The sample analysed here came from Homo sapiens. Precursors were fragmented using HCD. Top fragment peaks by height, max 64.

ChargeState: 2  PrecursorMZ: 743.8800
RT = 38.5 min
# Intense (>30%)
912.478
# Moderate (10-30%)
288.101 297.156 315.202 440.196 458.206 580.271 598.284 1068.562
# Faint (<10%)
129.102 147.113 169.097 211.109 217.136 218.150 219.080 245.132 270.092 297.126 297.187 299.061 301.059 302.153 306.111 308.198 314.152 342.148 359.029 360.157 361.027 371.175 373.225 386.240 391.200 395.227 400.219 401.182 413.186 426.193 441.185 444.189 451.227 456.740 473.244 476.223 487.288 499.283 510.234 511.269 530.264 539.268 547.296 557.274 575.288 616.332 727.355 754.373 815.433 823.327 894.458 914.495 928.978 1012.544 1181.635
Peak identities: 129.102 [y1-H2O]; 147.113 [y1]; 169.097 [int(PA)]; 217.136 [int(ML-CO)]; 218.150 [y2]; 219.080 [int(SM)]; 245.132 [int(ML)]; 288.101 [b3-H2O]; 297.156 [int(PAQ)]; 302.153 [int(MLG)]; 306.111 [b3]; 315.202 [y3]; 386.240 [y4]; 401.182 [b4-H2O]; 456.740 [y9++]; 458.206 [b5-H2O]; 476.223 [b5]; 487.288 [y5]; 557.274 [b6-H2O]; 575.288 [b6]; 598.284 [int(PAQETA)]; 616.332 [y6]; 727.355 [y7-NH3]; 815.433 [y8]; 894.458 [y9-H2O]; 912.478 [y9]; 1068.562 [y11]; 1181.635 [y12]
Suggested sequence: SSMLGVPAQETAPAK
Conf.: 99%
Modified residues: none; Calculated monoisotopic mass: 1485.7497 Da; Error: -2.9 ppm; Bonds covered: 11 of 14; From protein: Thiamine-triphosphatase (THTPA, Q9BU02); Protein positions: 179-193; Neutral mass: 1485.745 Da; Residues whose order the peaks leave open: S1-M3, A8-Q9